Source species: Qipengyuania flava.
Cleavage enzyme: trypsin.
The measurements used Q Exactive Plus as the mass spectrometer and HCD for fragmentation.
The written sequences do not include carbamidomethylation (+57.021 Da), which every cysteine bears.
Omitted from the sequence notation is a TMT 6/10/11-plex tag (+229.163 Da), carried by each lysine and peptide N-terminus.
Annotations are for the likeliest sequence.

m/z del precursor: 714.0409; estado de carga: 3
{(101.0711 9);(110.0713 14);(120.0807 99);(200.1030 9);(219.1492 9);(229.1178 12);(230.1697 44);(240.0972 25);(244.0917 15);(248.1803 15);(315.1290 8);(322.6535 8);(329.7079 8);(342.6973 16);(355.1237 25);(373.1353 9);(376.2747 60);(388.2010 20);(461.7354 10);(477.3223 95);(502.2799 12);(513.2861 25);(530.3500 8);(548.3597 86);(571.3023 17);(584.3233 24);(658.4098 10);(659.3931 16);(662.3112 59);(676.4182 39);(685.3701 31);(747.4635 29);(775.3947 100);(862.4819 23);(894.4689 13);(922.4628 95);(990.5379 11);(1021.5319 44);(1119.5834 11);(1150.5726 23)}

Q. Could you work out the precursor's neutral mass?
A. 2139.101 Da. Working: subtract the proton mass 1.00728 from the m/z, then multiply by 3.

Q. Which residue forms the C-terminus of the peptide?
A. The residue is lysine (K).

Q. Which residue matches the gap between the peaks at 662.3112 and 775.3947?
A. A gap of 113.0835 fits leucine or isoleucine (L/I), residue mass 113.0841.

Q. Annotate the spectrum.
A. 376.2747 [y1]; 477.3223 [y2]; 548.3597 [y3]; 676.4182 [y4]; 862.4819 [y6]; 990.5379 [y7]; 1119.5834 [y8]; 502.2799 [b4]; 662.3112 [b5]; 775.3947 [b6]; 922.4628 [b7]; 1021.5319 [b8]; 1150.5726 [b9]; 530.3500 [y3-H2O]; 658.4098 [y4-H2O]; 659.3931 [y4-NH3]; 329.7079 [y4-H2O²⁺]; 894.4689 [a7]; 200.1030 [int(AQ)]; 229.1178 [int(VE)]; 244.0917 [int(QD)]; 315.1290 [int(QDA)]; 355.1237 [int(EQD-H2O)]; 373.1353 [int(EQD)]; 101.0711 [Q immonium]; 120.0807 [F immonium]; 230.1697 [whole tag]

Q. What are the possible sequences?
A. GAGSCLFVEQDAQATK
Confidence: 99%
Alternative assignments: none close

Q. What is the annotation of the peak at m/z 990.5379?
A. Ion y7 is the peak at m/z 990.5379: the last 7 residues (QDAQATK), charge 1+.

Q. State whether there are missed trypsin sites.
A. No missed cleavages.

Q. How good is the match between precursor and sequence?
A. Referenced to the computed m/z of 714.0418, the error is -1.3 ppm.